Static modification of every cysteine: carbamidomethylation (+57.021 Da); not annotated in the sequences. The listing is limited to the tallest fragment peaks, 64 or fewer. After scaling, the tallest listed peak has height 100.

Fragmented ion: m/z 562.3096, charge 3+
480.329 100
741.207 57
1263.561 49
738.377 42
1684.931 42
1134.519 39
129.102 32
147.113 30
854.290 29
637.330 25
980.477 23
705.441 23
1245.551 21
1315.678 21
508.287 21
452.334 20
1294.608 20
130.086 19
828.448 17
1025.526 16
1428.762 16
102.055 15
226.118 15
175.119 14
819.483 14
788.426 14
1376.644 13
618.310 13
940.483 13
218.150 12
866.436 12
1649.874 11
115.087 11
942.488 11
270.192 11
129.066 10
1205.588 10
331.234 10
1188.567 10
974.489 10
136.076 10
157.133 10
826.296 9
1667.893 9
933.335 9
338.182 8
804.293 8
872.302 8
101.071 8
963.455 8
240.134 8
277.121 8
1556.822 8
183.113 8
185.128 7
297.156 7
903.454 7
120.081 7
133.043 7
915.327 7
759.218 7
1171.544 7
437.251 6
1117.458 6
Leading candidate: RLPLPQNQTEAVYR
Est. probability: 0.99
PTMs: none | Chemical formula: C74H121N23O22 | Monoisotopic mass: 1683.9057 Da | Mass error: +0.8 ppm | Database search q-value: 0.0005 | Observed mass: 1683.907 Da | Order taken from the database: R1-L2, P3-L4, P5-Q6
Ion assignments:
101.071  Q immonium
102.055  E immonium
136.076  Y immonium
175.119  y1
270.192  b2
338.182  y2
437.251  y3
452.334  a4
480.329  b4
508.287  y4
637.330  y5
705.441  b6
738.377  y6
819.483  b7
866.436  y7
963.455  y8-NH3
980.477  y8
1188.567  y10-NH3
1205.588  y10

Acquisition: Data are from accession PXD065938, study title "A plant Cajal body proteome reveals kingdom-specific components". The sample under study is from Nicotiana benthamiana. Digested with trypsin. The peak lists were processed by MaxQuant, which moves fragments of known charge to their 1+ m/z.